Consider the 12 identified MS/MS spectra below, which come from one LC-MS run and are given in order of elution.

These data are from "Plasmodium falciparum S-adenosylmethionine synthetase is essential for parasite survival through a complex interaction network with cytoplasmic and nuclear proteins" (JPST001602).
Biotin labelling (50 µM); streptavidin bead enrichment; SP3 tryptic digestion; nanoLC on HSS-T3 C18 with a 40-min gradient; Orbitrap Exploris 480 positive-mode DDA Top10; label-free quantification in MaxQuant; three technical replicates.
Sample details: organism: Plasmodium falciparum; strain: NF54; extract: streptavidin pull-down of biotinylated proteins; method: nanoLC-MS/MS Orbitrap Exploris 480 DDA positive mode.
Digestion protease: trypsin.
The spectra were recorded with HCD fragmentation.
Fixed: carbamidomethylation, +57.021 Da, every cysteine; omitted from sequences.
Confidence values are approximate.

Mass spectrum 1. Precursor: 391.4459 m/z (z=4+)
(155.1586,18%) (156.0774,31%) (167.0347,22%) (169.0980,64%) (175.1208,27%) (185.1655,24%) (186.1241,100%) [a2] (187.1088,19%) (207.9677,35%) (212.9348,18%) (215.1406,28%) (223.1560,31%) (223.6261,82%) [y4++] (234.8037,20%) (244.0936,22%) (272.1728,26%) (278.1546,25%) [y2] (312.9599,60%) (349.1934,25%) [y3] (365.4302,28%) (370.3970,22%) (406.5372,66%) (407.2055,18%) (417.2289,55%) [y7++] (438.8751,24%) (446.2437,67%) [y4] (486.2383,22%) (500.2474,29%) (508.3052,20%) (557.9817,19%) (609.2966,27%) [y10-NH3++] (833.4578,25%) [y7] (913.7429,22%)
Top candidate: NVDQCIHIHPAMK, fairly high
Calculated mass: 1561.7494 Da; Error: +3.3 ppm; Observed mass: 1561.754 Da; Residues whose order the peaks leave open: N1-I6, H7-H9, M12-K13

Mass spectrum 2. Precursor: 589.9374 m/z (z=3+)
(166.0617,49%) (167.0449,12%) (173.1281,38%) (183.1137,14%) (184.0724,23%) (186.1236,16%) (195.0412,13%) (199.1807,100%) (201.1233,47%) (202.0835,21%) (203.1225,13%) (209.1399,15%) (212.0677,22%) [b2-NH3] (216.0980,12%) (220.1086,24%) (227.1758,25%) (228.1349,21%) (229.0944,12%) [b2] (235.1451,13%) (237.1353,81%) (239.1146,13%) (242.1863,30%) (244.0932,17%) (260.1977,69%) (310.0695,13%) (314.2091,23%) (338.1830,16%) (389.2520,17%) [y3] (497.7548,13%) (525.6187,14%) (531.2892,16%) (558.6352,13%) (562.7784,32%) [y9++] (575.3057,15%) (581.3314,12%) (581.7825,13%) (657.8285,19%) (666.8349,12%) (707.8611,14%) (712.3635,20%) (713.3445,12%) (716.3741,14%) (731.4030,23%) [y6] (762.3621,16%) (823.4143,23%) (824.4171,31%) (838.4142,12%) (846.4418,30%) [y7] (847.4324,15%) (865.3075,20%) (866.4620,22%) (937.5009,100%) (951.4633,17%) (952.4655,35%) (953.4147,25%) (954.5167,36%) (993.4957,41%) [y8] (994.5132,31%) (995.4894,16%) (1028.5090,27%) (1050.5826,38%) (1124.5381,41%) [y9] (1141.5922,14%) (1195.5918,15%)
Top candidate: NNDSNVMFDDNINKK, fairly high
Calculated mass: 1766.7894 Da; Error: +0.6 ppm; Observed mass: 1766.790 Da; Residues whose order the peaks leave open: D3-V6, D10-I12, N13-K15

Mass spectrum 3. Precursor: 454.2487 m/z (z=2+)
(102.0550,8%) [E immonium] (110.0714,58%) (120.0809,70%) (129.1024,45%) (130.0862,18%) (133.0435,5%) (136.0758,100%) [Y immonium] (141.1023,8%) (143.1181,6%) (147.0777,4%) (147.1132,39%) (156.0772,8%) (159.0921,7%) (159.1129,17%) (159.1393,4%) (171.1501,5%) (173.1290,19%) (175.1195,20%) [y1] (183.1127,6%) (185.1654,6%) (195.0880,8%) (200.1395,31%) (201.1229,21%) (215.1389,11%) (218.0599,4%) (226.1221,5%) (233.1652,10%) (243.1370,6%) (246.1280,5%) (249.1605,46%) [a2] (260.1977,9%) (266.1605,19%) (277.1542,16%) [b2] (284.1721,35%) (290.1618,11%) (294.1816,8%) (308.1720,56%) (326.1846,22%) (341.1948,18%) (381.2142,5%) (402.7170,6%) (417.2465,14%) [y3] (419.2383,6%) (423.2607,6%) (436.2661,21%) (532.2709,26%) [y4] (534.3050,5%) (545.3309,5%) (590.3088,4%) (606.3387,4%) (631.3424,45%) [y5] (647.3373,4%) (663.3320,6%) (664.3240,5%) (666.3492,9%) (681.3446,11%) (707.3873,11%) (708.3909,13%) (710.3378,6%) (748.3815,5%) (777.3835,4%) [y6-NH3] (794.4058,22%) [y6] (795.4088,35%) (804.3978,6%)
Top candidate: LYVDIER, high
Calculated mass: 906.4811 Da; Error: +1.9 ppm; Observed mass: 906.483 Da; Residues whose order the peaks leave open: I5-E6

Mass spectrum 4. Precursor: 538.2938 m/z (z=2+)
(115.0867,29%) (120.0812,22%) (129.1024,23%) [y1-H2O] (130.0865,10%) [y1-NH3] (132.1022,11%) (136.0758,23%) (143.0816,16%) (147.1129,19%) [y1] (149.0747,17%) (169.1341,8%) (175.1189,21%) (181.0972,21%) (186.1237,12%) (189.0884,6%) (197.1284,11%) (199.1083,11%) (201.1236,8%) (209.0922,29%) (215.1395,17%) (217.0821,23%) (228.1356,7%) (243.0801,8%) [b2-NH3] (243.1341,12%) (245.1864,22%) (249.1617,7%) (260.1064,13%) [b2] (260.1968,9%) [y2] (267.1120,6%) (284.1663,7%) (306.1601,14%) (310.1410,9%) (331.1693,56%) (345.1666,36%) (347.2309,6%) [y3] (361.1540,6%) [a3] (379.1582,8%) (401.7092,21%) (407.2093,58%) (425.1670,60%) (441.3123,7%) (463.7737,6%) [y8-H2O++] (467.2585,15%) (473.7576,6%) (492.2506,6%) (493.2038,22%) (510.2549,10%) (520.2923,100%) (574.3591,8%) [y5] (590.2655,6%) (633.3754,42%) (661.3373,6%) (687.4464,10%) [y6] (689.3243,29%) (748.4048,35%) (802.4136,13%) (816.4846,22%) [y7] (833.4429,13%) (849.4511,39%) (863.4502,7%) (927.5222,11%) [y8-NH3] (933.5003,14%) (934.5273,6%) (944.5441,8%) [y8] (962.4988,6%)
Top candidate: MQEINLSIK, fairly high
Calculated mass: 1074.5743 Da; Error: -1.2 ppm; Observed mass: 1074.573 Da; Residues whose order the peaks leave open: N5-L6
Likely also present: EPTDILTMR, charge 2, m/z 538.28; its peaks: y1 175.1189, y2 306.1601, y3 407.2093, y4 520.2923, y5 633.3754, y6 748.4048, y7 849.4511

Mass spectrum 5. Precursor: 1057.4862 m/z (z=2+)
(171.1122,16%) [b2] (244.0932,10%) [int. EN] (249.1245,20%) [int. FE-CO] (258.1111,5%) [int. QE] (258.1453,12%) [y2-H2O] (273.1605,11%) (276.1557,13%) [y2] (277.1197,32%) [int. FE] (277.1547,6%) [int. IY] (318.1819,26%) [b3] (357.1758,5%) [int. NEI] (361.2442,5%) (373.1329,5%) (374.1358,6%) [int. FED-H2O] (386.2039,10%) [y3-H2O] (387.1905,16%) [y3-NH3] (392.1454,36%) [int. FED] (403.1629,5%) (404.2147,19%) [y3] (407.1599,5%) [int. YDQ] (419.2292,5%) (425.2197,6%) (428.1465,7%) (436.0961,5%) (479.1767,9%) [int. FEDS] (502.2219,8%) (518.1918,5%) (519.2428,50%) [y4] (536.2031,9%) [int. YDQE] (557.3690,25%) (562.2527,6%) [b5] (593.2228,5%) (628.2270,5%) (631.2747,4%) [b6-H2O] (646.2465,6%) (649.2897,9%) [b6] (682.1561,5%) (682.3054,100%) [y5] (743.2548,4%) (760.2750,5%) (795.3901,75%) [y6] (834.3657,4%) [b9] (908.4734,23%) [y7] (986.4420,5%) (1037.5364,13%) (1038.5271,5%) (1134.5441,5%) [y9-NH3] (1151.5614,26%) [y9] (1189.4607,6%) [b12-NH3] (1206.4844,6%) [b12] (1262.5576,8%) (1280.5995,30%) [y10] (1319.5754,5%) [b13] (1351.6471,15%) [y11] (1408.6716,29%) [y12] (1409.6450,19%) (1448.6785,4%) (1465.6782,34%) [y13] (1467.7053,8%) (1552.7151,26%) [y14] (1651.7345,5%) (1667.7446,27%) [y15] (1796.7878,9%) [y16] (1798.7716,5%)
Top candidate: GIFEDSGGAENEIIYDQEK, high
Calculated mass: 2112.9488 Da; Error: +4.3 ppm; Observed mass: 2112.958 Da; Residues whose order the peaks leave open: G1-I2, N11-E12, E18-K19

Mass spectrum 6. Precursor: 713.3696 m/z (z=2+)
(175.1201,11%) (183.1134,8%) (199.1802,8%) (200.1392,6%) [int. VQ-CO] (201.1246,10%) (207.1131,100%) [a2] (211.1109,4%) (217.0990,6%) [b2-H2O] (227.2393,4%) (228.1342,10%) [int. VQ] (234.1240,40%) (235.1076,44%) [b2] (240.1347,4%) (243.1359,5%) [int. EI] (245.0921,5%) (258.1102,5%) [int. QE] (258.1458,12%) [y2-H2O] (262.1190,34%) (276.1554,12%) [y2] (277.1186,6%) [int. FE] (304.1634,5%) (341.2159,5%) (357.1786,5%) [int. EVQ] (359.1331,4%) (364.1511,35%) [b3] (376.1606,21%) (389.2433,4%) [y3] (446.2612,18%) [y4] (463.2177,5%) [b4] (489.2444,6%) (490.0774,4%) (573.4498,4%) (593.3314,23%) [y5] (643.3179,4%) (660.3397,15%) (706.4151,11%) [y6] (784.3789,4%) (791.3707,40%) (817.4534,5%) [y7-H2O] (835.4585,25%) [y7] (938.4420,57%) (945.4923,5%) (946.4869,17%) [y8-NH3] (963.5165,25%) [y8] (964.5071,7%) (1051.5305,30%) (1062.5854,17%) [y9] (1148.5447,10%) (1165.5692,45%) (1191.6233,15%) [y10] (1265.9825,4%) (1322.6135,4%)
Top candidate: SFEVQEIFGIEK, high
Calculated mass: 1424.7187 Da; Error: +4.1 ppm; Observed mass: 1424.725 Da; Residues whose order the peaks leave open: S1-F2, E11-K12
Likely also present: NFNLFMNELER, charge 2, m/z 713.85; its peaks: y1 175.1201, b2 262.1190, y2 304.1634, b3 376.1606, b4 489.2444, y6 791.3707, y7 938.4420, y8 1051.5305, y9 1165.5692

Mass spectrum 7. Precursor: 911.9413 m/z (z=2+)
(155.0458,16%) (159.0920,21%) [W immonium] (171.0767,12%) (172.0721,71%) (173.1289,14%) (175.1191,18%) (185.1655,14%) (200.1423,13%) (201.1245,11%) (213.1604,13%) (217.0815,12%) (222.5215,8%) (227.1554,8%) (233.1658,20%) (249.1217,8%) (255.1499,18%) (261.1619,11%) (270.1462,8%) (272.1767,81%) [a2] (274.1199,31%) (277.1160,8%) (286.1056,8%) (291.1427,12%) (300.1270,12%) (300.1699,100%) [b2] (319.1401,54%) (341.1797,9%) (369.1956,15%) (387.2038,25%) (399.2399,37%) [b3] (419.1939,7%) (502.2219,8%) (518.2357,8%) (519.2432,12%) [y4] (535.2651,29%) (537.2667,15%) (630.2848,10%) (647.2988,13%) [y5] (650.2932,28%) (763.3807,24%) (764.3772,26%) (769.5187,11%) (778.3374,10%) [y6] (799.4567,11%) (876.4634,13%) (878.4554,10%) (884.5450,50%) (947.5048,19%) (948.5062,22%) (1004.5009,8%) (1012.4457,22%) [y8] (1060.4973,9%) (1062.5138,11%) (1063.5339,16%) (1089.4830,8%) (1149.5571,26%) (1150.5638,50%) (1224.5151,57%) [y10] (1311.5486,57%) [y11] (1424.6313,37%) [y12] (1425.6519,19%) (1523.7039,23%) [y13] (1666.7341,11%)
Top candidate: WLVISPDSFMQNEEK, high
Calculated mass: 1821.8607 Da; Error: +4.0 ppm; Observed mass: 1821.868 Da; Residues whose order the peaks leave open: W1-L2, P6-D7, S8-F9, N12-K15

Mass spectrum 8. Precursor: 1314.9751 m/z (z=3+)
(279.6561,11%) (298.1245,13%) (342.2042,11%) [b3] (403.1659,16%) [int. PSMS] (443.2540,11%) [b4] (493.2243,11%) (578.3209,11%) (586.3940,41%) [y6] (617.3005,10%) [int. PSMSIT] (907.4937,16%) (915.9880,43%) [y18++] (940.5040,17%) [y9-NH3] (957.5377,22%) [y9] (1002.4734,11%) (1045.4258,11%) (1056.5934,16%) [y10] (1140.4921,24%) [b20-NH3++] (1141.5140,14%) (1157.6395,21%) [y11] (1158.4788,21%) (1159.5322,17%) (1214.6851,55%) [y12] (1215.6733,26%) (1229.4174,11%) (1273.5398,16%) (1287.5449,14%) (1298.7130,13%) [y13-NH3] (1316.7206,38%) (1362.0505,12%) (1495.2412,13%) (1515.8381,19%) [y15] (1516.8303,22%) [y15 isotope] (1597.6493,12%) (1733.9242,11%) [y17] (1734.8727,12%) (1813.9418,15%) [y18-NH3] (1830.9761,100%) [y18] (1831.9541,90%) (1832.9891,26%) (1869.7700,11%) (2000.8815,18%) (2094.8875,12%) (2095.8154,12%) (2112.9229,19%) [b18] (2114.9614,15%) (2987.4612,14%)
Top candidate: ILDTYFSDPNEMNKDESIPSMSITGTVQQDGLGLVK, fairly high
Calculated mass: 3941.8915 Da; Error: +3.0 ppm; Observed mass: 3941.903 Da; Residues whose order the peaks leave open: I1-D3, Y5-I18, S20-M21, S22-T24, Q28-D30, G31-K36

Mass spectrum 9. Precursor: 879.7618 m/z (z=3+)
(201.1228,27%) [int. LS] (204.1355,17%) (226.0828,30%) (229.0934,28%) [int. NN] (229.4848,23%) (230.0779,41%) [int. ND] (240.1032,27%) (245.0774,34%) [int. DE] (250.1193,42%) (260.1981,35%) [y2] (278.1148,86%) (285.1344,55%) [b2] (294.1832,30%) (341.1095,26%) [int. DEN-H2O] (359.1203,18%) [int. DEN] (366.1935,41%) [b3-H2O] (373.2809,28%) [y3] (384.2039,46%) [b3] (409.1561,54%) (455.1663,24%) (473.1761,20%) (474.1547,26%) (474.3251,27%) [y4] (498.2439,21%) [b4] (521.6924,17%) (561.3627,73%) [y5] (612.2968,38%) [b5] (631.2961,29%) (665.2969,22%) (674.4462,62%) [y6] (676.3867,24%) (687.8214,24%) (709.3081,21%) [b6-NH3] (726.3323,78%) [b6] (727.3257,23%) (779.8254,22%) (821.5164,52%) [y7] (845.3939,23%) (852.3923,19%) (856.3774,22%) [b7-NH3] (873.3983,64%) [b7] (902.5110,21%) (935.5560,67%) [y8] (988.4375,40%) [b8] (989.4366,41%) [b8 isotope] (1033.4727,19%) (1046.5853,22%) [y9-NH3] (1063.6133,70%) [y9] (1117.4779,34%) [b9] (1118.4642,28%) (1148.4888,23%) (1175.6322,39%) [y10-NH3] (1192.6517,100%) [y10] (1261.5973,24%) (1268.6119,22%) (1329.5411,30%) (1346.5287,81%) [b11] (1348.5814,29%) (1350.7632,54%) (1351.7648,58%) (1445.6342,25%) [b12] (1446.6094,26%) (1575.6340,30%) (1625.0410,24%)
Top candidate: HFVNNNFDENDVEQNFLSTLIK, high
Calculated mass: 2636.2507 Da; Error: +4.9 ppm; Observed mass: 2636.264 Da; Residues whose order the peaks leave open: H1-F2, N10-D11, I21-K22

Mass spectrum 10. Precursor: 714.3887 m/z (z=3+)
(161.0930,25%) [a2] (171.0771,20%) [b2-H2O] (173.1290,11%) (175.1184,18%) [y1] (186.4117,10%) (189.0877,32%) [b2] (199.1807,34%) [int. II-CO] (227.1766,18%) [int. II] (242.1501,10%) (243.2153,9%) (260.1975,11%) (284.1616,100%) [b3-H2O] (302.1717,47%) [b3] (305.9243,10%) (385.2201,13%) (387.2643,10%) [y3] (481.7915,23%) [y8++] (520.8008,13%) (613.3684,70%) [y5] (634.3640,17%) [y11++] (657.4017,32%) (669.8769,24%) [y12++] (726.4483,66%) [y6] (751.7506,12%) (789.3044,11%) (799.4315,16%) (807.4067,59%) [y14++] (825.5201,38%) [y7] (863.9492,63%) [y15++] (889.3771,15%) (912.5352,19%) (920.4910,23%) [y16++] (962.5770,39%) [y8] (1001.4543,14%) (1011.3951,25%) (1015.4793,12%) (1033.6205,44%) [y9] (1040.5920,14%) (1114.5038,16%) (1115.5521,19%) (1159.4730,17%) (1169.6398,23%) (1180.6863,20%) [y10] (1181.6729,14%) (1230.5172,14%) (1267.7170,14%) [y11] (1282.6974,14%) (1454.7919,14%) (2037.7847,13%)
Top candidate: TSIILCDASFAHVLPELVR, high
Calculated mass: 2140.1351 Da; Error: +4.3 ppm; Observed mass: 2140.144 Da; Residues whose order the peaks leave open: T1-S2, C6-D7, P15-E16, L17-V18

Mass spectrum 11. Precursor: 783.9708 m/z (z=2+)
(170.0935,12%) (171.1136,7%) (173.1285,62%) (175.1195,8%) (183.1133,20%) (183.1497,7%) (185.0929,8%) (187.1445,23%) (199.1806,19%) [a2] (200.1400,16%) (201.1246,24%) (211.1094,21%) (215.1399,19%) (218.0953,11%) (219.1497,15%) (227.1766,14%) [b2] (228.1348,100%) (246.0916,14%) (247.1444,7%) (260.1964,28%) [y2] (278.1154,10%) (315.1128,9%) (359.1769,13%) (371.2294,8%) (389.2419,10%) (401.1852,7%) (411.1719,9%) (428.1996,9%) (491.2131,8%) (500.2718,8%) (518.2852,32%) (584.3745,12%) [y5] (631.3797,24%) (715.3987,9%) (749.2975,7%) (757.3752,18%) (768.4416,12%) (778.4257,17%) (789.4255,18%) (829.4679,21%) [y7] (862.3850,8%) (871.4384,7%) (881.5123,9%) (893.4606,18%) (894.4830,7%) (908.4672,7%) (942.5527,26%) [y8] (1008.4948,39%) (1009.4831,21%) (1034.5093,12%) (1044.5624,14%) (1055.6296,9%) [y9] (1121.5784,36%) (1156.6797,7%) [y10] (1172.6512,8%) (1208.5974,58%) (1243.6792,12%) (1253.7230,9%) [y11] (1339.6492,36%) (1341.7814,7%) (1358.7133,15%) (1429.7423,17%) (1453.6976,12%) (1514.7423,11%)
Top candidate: LISPTIINMPNILK, fairly high
Calculated mass: 1565.9215 Da; Error: +3.5 ppm; Observed mass: 1565.927 Da; Residues whose order the peaks leave open: N8-M9, P10-I12, L13-K14
Likely also present: TVMGFSGELADAQYLHELLTR, charge 3, m/z 784.40; its peaks: y1 175.1195, b2 201.1246, y5 631.3797, y6 768.4416, y9 1172.6512, y10 1243.6792, y11 1358.7133, y12 1429.7423

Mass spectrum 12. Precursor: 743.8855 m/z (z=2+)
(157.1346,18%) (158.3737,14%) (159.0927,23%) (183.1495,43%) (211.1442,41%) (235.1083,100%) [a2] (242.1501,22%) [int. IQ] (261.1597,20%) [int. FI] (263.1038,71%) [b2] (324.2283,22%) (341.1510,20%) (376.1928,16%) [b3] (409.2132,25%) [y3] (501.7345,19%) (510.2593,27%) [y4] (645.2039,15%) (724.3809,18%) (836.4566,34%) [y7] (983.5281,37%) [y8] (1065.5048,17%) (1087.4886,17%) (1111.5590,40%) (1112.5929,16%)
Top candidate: DFIQFLNVTFDK, high
Calculated mass: 1485.7504 Da; Error: +4.1 ppm; Observed mass: 1485.756 Da; Residues whose order the peaks leave open: D1-F2, L6-V8, F10-K12